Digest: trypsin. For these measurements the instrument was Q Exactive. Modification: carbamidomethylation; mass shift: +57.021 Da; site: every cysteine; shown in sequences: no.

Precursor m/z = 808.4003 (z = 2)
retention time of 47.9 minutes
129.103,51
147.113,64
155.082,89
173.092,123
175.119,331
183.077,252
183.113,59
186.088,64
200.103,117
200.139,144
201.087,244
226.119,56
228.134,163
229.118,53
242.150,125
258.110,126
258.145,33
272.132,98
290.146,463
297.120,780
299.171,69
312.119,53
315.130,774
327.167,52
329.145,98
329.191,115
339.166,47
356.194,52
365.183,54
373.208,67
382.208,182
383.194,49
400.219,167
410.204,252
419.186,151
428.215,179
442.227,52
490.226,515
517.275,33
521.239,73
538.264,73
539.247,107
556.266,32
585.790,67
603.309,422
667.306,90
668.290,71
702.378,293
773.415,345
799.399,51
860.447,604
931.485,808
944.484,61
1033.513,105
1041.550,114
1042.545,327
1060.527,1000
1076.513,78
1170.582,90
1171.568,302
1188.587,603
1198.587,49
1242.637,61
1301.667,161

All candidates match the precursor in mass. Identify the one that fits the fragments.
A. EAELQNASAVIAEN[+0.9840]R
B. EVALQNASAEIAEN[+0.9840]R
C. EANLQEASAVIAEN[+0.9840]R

Answer: C
Matched b and y ions stand at 10 for A, 7 for B and 15 for C.

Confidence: 99%
Peak identities: y10 at 1060.527; y9 at 931.485; b3-18 at 297.120; b3 at 315.130; y8 at 860.447; y11 at 1188.587; y4 at 490.226; y2 at 290.146; y5 at 603.309; y7 at 773.415; y1 at 175.119; y11-17 at 1171.568; y6 at 702.378; b2-18 at 183.077; b4-18 at 410.204; b2 at 201.087; b4 at 428.215; a4 at 400.219; int(NL) at 228.134; y12 at 1301.667; y3 at 419.186; int(NL-28) at 200.139; int(QE) at 258.110; int(LQ) at 242.150; a2 at 173.092; b5-17 at 539.247; int(QEA) at 329.145; y11-18 at 1170.582; b6-18 at 667.306; b5-18 at 538.264; b6-17 at 668.290; int(ANL) at 299.171; y11-18(2+) at 585.790; int(AN) at 186.088; int(NLQ) at 356.194; int(LQEA) at 442.227; precursor-18(2+) at 799.399; int(SAV) at 258.145